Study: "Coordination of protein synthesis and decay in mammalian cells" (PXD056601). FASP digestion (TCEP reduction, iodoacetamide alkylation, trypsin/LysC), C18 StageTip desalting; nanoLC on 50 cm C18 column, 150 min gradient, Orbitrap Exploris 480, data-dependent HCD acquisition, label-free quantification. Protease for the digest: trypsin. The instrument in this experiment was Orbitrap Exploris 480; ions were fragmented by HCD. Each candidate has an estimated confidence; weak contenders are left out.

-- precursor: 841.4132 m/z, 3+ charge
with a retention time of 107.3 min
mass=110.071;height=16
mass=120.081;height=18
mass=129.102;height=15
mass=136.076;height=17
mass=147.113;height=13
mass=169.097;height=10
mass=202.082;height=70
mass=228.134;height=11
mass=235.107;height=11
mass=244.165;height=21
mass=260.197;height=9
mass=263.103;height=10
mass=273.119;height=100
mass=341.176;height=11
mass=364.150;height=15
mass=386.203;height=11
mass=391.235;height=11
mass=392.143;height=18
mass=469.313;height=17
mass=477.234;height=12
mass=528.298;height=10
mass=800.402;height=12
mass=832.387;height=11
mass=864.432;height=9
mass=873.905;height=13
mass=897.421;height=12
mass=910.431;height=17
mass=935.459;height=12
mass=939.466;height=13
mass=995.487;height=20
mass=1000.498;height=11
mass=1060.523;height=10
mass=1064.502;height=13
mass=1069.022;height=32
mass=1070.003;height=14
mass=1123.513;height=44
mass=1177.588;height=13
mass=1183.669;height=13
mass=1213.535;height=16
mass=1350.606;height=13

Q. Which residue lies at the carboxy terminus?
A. Lysine, symbol K.

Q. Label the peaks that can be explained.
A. 110.07 imm(H); 120.08 imm(F); 129.10 y1-H2O+; 147.11 y1+; 169.10 int(PA); 202.08 b2+; 228.13 int(GLG); 244.17 y2+; 273.12 b3+; 386.20 b4+; 391.24 y3+; 528.30 y4+; 832.39 y15++; 910.43 y17++; 939.47 y8+; 995.49 y19++; 1069.02 y20++; 1213.54 y11+; 1350.61 y12+

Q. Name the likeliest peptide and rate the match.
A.
1. SNAIFGLGVLAEHGGC[Carbamidomethyl]PAQDHFPK [0.99]
Further peaks fit a co-eluting peptide: YAELLVSQGVVNQPEYEEEISK, charge 3, m/z 842.09; its peaks: 235.11 b2+; 364.15 b3+; 477.23 b4+; 897.42 y7+; 1123.51 y9+